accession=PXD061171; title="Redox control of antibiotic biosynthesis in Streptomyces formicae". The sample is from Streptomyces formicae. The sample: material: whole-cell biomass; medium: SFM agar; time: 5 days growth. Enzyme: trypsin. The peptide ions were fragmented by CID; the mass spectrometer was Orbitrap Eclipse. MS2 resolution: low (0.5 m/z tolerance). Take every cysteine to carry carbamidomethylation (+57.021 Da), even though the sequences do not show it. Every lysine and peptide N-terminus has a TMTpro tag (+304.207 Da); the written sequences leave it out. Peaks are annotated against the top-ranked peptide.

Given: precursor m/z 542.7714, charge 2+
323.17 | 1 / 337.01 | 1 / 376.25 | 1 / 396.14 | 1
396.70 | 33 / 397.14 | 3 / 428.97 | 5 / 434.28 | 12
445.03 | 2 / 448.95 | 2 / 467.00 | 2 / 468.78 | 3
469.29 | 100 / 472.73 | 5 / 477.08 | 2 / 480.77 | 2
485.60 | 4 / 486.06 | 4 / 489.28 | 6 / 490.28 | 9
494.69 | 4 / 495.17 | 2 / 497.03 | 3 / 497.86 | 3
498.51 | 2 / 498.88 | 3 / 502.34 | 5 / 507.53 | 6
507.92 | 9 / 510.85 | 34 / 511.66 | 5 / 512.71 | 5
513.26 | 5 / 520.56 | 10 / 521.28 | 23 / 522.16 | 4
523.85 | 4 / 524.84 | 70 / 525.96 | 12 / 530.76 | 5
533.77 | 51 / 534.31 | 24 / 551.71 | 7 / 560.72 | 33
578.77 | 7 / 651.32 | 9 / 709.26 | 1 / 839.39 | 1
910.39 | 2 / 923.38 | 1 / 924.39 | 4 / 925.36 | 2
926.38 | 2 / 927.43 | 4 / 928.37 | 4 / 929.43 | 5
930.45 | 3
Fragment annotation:
y(4): 434.28
b(3) +ACD: 651.32
b(5) +ST: 839.39
b(6) +A: 910.39
precursor-H2O^2: 533.77
ID: ACDSTAR
Confidence: fairly high, 85%
Could also be: n/a
PTMs: only the fixed ones
Molecular formula: C36[13C]7H74N12[15N]2O16S
Calculated monoisotopic mass: 1083.5303 Da
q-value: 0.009
Stretches of unproven order: A1-D3, S4-T5